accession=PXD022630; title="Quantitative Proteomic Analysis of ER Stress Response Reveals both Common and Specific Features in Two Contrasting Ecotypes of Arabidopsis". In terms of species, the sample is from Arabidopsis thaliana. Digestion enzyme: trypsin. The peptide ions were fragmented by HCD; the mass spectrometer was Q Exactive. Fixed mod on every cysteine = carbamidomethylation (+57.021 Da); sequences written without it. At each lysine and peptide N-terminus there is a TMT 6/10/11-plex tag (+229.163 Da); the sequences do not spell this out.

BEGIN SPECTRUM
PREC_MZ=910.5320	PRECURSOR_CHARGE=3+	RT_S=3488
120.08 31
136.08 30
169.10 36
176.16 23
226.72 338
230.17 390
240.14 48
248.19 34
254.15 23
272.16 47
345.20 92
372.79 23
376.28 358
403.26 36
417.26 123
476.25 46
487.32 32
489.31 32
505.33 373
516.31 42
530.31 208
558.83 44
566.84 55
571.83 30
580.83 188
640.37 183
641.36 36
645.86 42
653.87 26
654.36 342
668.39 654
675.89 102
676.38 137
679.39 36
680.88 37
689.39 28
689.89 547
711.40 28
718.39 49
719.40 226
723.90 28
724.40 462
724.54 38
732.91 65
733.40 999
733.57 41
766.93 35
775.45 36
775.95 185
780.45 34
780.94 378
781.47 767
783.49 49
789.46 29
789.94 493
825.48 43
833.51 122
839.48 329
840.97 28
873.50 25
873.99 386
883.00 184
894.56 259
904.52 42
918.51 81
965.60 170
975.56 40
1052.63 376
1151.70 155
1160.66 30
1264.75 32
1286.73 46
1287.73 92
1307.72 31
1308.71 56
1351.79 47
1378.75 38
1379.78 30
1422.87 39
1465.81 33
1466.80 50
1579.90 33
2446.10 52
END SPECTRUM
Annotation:
733.40  b9++
781.47  y4
668.39  y3
689.89  b8++
789.94  b10++
724.40  b9-H2O++
230.17  cleaved tag
873.99  b12-H2O++
780.94  b10-H2O++
1052.63  y7
505.33  y2
376.28  y1
654.36  b7++
839.48  b11++
894.56  y5
530.31  b5++
580.83  b6++
883.00  b12++
965.60  y6
1151.70  y8
417.26  b3++
833.51  b3
345.20  b1
918.51  b13++
1466.80  b9 M+1
272.16  int. ASL
476.25  b2
645.86  b7-NH3++
904.52  precursor-H2O+++
1422.87  y11
1378.75  b8
680.88  b8-H2O++
1465.81  b9
487.32  y2-H2O
489.31  int. MK
1307.72  b7
120.08  imm(F)
1160.66  b6
136.08  imm(Y)
571.83  b6-H2O++
254.15  int. ASL-H2O
Putative peptide: DMKPETFASLVSAILYEK - secure
Chemical formula: C117[13C]12H208N23[15N]3O35S
Precursor mass error: +15.1 ppm
Intensity explained: 78%
Observed mass: 2728.574 Da
Order not fixed by the main ion series: P4-E5